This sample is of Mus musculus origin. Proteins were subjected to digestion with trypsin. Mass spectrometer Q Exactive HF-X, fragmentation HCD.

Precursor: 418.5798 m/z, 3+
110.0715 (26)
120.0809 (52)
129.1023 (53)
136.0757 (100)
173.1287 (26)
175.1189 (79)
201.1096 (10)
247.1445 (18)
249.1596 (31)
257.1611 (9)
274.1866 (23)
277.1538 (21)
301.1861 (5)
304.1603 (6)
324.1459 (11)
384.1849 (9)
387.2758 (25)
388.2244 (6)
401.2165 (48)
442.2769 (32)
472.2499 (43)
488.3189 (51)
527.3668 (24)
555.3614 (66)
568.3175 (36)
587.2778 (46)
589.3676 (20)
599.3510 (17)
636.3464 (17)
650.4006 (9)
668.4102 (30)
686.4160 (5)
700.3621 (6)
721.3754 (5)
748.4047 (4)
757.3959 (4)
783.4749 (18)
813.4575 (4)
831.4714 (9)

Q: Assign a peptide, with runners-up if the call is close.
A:
- KYLYPTTLVR	almost certain

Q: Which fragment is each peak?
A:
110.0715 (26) n/a
120.0809 (52) n/a
129.1023 (53) n/a
136.0757 (100) imm Y
173.1287 (26) n/a
175.1189 (79) y1
201.1096 (10) n/a
247.1445 (18) n/a
249.1596 (31) n/a
257.1611 (9) y2-NH3
274.1866 (23) y2
277.1538 (21) n/a
301.1861 (5) n/a
304.1603 (6) n/a
324.1459 (11) n/a
384.1849 (9) n/a
387.2758 (25) y3
388.2244 (6) b3-NH3
401.2165 (48) n/a
442.2769 (32) n/a
472.2499 (43) n/a
488.3189 (51) y4
527.3668 (24) n/a
555.3614 (66) n/a
568.3175 (36) b4
587.2778 (46) n/a
589.3676 (20) y5
599.3510 (17) n/a
636.3464 (17) n/a
650.4006 (9) n/a
668.4102 (30) y6-H2O
686.4160 (5) y6
700.3621 (6) n/a
721.3754 (5) n/a
748.4047 (4) b6-H2O
757.3959 (4) n/a
783.4749 (18) n/a
813.4575 (4) n/a
831.4714 (9) y7-H2O

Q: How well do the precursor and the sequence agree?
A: Calc. m/z 418.5799, error -0.3 ppm.